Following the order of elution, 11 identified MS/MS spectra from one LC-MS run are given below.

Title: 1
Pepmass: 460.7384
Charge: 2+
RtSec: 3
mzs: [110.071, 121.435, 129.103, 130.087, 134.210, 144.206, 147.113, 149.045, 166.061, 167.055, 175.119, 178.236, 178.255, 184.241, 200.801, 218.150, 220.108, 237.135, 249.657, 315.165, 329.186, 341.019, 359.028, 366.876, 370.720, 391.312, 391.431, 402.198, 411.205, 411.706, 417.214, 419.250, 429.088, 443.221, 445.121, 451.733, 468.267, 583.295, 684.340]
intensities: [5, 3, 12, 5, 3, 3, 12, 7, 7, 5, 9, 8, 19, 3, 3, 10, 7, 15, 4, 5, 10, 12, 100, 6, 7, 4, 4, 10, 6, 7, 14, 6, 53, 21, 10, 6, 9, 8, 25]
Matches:
1. VHTDVGHR (0.99)
Ion assignments:
684.340	y6
237.135	b2
402.198	y7-H2O++
175.119	y1
468.267	y4
583.295	y5
411.205	y7++
451.733	prec-H2O++
110.071	immonium H

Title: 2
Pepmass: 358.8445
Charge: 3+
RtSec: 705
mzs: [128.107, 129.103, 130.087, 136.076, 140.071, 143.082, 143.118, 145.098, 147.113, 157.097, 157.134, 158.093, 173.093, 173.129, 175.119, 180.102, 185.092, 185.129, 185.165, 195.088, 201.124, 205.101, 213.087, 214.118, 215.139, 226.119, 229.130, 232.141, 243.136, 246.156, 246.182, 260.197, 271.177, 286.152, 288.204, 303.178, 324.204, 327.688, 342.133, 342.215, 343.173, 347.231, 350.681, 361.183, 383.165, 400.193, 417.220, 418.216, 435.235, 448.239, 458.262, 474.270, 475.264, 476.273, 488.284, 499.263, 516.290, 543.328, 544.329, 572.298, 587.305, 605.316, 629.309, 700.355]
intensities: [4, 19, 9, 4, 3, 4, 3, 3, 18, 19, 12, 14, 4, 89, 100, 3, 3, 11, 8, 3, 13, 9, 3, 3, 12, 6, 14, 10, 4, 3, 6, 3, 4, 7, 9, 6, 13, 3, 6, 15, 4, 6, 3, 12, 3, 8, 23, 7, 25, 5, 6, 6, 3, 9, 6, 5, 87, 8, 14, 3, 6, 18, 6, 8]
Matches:
1. TMAAAGHPYR (0.99)
Ion assignments:
175.119	y1
435.235	y3
158.093	y1-NH3
205.101	a2
700.355	y6
418.216	y3-NH3
629.309	y5
136.076	immonium Y
350.681	y6++
214.118	internal AAA
572.298	y4

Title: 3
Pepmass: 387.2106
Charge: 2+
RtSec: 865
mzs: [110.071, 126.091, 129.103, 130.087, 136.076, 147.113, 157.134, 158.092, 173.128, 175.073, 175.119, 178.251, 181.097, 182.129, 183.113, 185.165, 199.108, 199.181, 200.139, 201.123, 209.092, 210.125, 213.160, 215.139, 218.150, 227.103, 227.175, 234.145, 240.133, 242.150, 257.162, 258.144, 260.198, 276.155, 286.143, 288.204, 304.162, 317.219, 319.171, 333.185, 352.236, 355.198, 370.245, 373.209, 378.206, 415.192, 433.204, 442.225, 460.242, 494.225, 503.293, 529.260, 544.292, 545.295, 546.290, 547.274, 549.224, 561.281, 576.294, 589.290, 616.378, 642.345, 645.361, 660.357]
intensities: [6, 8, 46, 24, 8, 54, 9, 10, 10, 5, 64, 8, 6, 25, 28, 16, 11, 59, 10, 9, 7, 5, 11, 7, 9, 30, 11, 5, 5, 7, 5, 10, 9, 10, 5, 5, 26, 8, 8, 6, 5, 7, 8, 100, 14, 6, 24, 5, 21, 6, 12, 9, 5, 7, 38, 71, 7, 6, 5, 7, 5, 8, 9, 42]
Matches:
1. QLEAGQK (0.90)
Ion assignments:
147.113	y1
129.103	y1-H2O
130.087	y1-NH3
378.206	prec-H2O++
258.144	y2-NH3
645.361	y6
242.150	b2
257.162	y2-H2O
442.225	b4

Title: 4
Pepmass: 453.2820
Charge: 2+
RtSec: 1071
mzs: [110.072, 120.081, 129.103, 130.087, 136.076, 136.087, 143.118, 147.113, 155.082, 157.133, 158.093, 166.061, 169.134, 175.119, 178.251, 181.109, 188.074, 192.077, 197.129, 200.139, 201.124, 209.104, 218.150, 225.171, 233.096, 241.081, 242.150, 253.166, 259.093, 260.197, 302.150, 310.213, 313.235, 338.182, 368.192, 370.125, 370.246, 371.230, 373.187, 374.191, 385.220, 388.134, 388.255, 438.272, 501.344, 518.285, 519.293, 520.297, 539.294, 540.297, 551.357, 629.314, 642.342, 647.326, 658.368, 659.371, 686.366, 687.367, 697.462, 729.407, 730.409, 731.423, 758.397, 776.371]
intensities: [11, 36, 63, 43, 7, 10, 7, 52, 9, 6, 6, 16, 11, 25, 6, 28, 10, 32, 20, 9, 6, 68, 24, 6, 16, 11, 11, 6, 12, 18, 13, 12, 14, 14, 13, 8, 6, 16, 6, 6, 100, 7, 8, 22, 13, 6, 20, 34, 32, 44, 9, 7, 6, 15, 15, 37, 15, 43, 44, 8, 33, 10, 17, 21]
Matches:
1. AHPVIQLK (0.99)
Ion assignments:
209.104	b2
129.103	y1-H2O
147.113	y1
697.462	y6
130.087	y1-NH3
181.109	a2
438.272	internal PVIQ
260.197	y2
371.230	y3-NH3
501.344	y4
310.213	internal PVI
110.072	immonium H
551.357	internal PVIQL
388.255	y3
370.246	y3-H2O
Probably co-isolated: RLDPGFAK, 2+, precursor 452.26. Ions: y2 218.150, b3 385.220, y5 519.293, b5 539.294, b6 686.366

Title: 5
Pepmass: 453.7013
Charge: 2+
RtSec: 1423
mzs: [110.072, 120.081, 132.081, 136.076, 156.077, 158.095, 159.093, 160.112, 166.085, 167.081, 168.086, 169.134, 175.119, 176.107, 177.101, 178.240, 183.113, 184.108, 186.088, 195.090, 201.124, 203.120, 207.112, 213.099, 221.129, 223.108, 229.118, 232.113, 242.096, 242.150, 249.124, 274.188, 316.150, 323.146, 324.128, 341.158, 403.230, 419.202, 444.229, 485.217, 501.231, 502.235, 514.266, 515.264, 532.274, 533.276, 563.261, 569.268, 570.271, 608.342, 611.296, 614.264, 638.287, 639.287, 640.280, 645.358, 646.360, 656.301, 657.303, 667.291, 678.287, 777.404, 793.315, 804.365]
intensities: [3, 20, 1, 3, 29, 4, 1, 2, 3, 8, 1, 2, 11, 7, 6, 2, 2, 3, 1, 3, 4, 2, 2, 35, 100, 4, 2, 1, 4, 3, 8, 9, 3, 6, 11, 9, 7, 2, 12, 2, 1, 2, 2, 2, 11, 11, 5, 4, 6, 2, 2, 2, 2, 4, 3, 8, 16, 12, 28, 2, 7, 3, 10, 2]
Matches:
1. LDDC(+57.02)LDR (0.90)
Ion assignments:
175.119	y1
793.315	y6
678.287	y5
403.230	y3
563.261	y4
158.095	y1-NH3
201.124	a2
316.150	a3
229.118	b2

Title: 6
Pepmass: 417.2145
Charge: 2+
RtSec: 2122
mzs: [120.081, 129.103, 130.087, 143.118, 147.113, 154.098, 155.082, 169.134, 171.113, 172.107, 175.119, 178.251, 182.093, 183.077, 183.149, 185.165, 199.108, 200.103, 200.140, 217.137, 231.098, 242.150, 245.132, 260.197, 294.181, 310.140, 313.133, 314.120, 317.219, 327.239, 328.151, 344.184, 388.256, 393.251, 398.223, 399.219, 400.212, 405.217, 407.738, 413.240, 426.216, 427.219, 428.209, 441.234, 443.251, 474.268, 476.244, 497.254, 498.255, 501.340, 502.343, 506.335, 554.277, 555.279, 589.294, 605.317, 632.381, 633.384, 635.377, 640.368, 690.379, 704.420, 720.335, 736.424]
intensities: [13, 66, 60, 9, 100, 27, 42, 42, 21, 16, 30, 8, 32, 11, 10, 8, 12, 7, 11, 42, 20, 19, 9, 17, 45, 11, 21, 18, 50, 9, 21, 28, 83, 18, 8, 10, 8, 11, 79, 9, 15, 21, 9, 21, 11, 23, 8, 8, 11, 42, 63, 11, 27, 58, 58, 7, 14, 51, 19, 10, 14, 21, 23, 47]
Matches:
1. LMDLADR (0.90)
Ion assignments:
589.294	y5
217.137	a2
175.119	y1
720.335	y6
474.268	y4
245.132	b2
Probably co-isolated: QAMLAGLK, 2+, precursor 416.24. Ions: y1 147.113, b2 200.103, y2 260.197, y3 317.219, y4 388.256, y5 501.340, y6 632.381

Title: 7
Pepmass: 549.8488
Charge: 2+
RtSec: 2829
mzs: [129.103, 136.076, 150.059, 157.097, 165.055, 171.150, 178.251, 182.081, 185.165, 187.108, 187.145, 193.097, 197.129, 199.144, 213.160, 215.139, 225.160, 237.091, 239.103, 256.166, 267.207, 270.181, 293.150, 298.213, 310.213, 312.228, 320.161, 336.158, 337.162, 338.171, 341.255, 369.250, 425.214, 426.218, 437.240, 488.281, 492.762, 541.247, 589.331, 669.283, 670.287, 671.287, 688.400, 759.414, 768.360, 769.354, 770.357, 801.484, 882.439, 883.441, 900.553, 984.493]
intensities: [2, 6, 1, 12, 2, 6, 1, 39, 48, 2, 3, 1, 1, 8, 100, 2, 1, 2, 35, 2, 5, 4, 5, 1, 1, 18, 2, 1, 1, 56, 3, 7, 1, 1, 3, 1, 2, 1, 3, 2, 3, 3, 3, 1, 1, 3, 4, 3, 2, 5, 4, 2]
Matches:
1. VVVLVTGNGLK (0.90)
Ion assignments:
199.144	b2
171.150	a2
900.553	y9
688.400	y7
801.484	y8
589.331	y6
129.103	y1-H2O
298.213	b3
488.281	y5

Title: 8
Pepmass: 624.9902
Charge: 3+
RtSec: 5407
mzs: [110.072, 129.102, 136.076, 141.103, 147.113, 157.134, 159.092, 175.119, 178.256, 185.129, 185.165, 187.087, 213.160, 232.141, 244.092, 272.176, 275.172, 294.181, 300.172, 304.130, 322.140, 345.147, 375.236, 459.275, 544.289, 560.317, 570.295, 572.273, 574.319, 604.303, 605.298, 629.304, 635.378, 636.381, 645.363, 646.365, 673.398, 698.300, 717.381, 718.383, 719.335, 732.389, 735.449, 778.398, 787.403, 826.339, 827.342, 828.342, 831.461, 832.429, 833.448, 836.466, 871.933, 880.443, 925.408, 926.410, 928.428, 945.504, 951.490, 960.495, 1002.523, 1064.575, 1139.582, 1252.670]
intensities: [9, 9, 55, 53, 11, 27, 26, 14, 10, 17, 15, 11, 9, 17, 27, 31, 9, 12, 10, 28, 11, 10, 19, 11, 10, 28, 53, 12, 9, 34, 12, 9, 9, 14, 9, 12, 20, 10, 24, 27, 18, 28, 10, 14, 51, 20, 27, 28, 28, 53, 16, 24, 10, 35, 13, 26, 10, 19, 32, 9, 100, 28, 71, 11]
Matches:
1. IWGTYIHGILDNDSLR (0.99)
Ion assignments:
1002.523	y9
1139.582	y10
136.076	immonium Y
570.295	y10++
787.403	y14++
880.443	y15++
604.303	y5
272.176	a2
304.130	internal GTY-H2O
159.092	immonium W
945.504	y8
375.236	y3
719.335	y6
175.119	y1
778.398	y14-H2O++
322.140	internal GTY
1252.670	y11
871.933	y15-NH3++
300.172	b2
110.072	immonium H
Probably co-isolated: MHEDIAEVLVSAADIQK, 3+, precursor 623.65. Ions: y1 147.113, y2 275.172, y5 574.319, y7 732.389, b7 826.339, y8 831.461, b8 925.408

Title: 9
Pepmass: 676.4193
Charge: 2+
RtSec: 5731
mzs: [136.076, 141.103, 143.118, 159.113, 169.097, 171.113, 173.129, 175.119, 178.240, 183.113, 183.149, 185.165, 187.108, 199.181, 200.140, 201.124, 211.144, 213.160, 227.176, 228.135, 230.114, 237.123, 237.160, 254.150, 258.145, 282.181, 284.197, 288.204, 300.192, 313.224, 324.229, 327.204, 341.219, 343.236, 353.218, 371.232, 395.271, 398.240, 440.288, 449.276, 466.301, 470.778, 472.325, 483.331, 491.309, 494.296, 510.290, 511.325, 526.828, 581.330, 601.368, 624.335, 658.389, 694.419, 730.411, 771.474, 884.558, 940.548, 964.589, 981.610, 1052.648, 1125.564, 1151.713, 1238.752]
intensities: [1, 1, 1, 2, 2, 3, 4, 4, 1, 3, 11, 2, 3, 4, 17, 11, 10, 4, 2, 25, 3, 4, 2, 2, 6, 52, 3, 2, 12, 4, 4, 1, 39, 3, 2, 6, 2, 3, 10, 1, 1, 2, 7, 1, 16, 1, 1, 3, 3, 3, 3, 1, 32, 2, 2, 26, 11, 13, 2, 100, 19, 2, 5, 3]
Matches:
1. LSVAPLLGEAIIR (0.99)
Ion assignments:
981.610	y9
282.181	b3-H2O
658.389	y6
771.474	y7
1052.648	y10
491.309	y9++
300.192	b3
884.558	y8
201.124	b2
183.149	internal PL-CO
211.144	internal PL
472.325	y4
258.145	internal SVA
371.232	b4
1151.713	y11
175.119	y1
173.129	a2
324.229	internal PLL
199.181	internal LL-CO
343.236	a4
526.828	y10++
601.368	y5
187.108	internal SV
171.113	internal VA
183.113	b2-H2O
284.197	internal LLG
581.330	internal PLLGEA
1238.752	y12
227.176	internal LL
964.589	y9-NH3
169.097	internal AP
159.113	internal SV-CO
288.204	y2
353.218	b4-H2O
143.118	internal VA-CO
510.290	internal PLLGE
141.103	internal AP-CO

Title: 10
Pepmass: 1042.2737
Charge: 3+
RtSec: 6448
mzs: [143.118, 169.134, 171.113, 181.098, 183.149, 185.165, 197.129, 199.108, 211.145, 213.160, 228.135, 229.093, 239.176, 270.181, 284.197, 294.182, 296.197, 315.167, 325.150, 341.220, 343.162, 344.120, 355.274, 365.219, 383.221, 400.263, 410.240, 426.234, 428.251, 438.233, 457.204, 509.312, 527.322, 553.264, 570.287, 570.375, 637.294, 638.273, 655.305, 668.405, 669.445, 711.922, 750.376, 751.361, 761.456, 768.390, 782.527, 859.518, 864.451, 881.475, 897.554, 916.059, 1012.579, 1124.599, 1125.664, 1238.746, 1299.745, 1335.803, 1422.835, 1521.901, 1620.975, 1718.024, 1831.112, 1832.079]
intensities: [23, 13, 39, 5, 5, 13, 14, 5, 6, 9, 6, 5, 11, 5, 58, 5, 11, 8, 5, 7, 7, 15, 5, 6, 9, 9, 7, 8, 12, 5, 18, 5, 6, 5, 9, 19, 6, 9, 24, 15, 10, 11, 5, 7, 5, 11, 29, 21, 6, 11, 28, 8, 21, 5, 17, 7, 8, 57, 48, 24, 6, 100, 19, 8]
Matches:
1. AVLVGSPTINNDILPVVSPLLDDLVGLRPK (0.99)
Ion assignments:
1718.024	y16
284.197	b3
1335.803	y12
1422.835	y13
171.113	b2
782.527	y7
897.554	y8
655.305	internal PTINND
1521.901	y14
143.118	a2
1012.579	y9
859.518	y16++
1831.112	y17
570.375	y5
457.204	internal INND
1125.664	y10
668.405	y12++
344.120	internal NND
197.129	internal PV
185.165	internal VL-CO
169.134	internal PV-CO
296.197	internal PVV
711.922	y13++
669.445	y6
400.263	y3
213.160	internal VL
426.234	internal PTIN
1299.745	y24++
916.059	y17++
343.162	internal NDI
1238.746	y11
1620.975	y15
228.135	internal IN
211.145	internal LP
527.322	b6
761.456	y14++
270.181	internal LVG
183.149	internal LP-CO
229.093	internal NN
199.108	internal PT
509.312	b6-H2O
181.098	internal PT-H2O

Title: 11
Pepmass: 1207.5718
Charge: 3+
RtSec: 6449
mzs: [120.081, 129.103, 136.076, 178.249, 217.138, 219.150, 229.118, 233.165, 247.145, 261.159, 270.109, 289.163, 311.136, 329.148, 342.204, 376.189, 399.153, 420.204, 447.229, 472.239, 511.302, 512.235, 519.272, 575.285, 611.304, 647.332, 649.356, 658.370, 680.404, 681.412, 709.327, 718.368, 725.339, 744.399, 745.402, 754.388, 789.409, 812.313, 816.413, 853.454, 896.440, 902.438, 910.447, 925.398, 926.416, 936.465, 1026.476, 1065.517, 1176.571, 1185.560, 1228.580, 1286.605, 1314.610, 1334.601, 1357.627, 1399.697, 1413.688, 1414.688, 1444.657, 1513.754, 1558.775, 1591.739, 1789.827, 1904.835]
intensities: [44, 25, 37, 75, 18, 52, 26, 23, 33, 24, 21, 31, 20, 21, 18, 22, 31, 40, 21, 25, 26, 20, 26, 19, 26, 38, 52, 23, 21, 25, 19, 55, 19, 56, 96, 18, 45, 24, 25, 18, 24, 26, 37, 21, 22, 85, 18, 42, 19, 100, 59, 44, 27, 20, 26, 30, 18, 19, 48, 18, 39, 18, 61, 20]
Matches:
1. MLAETYINPGDEIVVADPTFSEYEFAAQVMGGR (0.99)
Ion assignments:
1789.827	y16
1228.580	y11
718.368	y7
1444.657	y13
789.409	y8
120.081	immonium F
1065.517	y10
420.204	y4
647.332	y6
136.076	immonium Y
289.163	y3
399.153	internal PGDE
519.272	y5
1357.627	y12
611.304	internal PGDEIV
270.109	internal PGD
1334.601	b12
1904.835	y17
512.235	internal PGDEI
709.327	b6
1591.739	y14
217.138	a2
342.204	internal EIV

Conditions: The specimen is from Moorella thermoacetica ATCC 39073. Experimental condition: strain: ATCC 39073. The sample was digested using trypsin. The fragmentation method was HCD, and the measurements were made on Orbitrap Fusion Lumos.